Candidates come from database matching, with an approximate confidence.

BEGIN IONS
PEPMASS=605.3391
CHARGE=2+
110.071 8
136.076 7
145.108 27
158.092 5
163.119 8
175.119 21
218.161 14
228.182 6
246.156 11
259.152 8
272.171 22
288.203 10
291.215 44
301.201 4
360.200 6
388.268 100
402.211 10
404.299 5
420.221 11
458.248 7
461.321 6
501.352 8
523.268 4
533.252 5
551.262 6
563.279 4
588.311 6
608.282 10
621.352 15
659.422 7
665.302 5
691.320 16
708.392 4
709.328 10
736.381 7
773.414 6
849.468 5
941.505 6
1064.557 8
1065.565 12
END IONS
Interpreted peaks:
intact tag: 145.11
a1: 218.16
b1: 246.16
y1: 291.22
y2: 388.27
b3-H2O: 402.21
b3: 420.22
y3: 501.35
a4: 523.27
b4-H2O: 533.25
b4: 551.26
b5: 608.28
y5: 659.42
b6-H2O: 691.32
b6: 709.33
Best candidate: (itraq4)-TSSMGTLPK(itraq4)
Reliability: 99%
Competing matches: none close
Monoisotopic mass: 1208.6678 Da
Precursor error: -3.5 ppm
Explained intensity: 58%
Backbone bonds with an ion: 7 of 8
Taxon: Mus musculus
Neutral mass: 1208.664 Da
Cleavage: one end was not made by the enzyme
Order not shown by the fragments: none

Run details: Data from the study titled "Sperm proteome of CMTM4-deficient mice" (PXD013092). Sample from Mus musculus. Sample details: material: sperm; itraq mix: Cmtm4 knockout and wild type. Enzyme: trypsin. For these measurements the instrument was Q Exactive.